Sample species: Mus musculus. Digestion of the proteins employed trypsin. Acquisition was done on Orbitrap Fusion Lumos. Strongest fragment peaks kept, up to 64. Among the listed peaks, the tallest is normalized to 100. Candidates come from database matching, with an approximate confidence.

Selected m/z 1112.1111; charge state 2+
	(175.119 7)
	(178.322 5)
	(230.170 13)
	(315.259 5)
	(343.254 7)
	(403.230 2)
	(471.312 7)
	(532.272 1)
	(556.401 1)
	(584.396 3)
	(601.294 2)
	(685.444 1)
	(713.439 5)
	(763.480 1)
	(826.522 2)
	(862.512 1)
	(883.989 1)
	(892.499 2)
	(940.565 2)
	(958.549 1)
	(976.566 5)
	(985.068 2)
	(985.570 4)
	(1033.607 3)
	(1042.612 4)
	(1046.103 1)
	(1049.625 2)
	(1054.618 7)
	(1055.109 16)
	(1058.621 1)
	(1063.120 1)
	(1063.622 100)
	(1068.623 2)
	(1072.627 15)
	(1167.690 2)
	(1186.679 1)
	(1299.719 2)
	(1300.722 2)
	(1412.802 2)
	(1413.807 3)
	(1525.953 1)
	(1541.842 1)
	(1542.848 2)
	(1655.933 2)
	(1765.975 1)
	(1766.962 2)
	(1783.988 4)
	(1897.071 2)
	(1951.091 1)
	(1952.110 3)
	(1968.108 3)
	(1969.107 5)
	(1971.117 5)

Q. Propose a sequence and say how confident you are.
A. [TMT6plex]-IQLELNQVK[TMT6plex]S[Phospho]EIDR, 99%

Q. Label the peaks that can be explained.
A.
175.119: y1
230.170: intact tag
315.259: a1
343.254: b1
403.230: y3
471.312: b2
532.272: y4
556.401: a3
584.396: b3
601.294: y5-H3PO4
685.444: a4
713.439: b4
826.522: b5
940.565: b6
958.549: y6-H3PO4
1063.120: precursor-H3PO4++
1068.623: b7
1167.690: b8
1299.719: y9-H3PO4
1300.722: y9-H3PO4 M+1
1412.802: y10-H3PO4
1413.807: y10-H3PO4 M+1
1541.842: y11-H3PO4

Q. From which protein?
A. Myosin-2 (Myh2, G3UW82), residues 1568 to 1581; number of other genes with the same peptide: 3.